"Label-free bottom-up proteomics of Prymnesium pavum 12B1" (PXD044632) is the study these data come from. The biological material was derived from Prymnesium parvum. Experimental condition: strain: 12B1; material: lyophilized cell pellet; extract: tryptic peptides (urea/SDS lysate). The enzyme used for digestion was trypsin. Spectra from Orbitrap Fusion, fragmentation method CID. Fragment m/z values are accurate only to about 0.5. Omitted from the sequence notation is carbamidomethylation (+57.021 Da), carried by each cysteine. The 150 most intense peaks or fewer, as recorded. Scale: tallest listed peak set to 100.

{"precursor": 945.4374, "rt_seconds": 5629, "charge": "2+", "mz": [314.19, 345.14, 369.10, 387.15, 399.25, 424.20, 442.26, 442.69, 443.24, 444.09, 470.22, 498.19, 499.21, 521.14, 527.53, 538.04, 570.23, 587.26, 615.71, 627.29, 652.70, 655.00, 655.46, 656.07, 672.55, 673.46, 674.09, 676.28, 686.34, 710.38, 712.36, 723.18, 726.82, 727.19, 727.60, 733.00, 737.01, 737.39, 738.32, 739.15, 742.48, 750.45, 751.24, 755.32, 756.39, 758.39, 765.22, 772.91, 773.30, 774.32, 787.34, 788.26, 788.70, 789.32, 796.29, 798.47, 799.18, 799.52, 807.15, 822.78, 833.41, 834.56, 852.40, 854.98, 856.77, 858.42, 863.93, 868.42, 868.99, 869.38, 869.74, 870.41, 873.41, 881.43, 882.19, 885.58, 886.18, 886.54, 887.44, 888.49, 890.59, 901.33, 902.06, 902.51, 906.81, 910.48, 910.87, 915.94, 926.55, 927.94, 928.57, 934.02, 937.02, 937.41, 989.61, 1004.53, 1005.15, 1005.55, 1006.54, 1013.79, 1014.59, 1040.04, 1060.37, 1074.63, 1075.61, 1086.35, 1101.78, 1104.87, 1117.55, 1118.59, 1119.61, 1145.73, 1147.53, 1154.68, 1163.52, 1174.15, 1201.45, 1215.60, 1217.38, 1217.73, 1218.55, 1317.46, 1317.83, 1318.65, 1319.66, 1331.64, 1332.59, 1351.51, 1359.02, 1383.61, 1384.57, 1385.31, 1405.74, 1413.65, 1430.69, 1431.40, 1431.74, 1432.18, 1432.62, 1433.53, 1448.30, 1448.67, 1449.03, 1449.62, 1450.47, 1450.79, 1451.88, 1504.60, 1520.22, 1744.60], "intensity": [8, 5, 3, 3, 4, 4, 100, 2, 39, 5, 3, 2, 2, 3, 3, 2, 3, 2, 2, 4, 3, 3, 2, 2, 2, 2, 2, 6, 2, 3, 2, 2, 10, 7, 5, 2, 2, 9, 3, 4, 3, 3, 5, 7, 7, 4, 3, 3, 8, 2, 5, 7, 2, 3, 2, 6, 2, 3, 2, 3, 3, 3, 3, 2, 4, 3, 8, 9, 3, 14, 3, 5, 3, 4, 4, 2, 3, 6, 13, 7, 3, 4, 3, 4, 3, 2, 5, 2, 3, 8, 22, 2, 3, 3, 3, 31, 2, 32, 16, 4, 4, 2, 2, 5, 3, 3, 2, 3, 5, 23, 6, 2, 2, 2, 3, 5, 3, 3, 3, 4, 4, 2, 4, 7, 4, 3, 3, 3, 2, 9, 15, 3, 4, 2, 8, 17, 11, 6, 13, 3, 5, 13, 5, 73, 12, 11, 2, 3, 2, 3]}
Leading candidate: EQEWTVIGCDMVPPTK (prob. 98%)
Monoisotopic mass: 1888.8699 Da; Bond coverage: 7 of 15; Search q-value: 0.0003; Protein match: NAD-dependent epimerase/dehydratase domain-containing protein (AB1Y20_002882, A0AB34J9V3); Species: Prymnesium parvum
Marked peaks: y3 (345.14), y4 (442.26), y7 (787.34), y9 (1004.53), y10 (1117.55), b3 (387.15), b6 (773.30), b7 (886.54), b10 (1218.55), b12 (1448.67), b3-H2O (369.10), b6-H2O (755.32), b6-NH3 (756.39), b7-H2O (868.42), b7-NH3 (869.38), b11-H2O (1331.64), b11-NH3 (1332.59), b12-H2O (1430.69), b12-NH3 (1431.74), a7 (858.42), b6 isotope (774.32)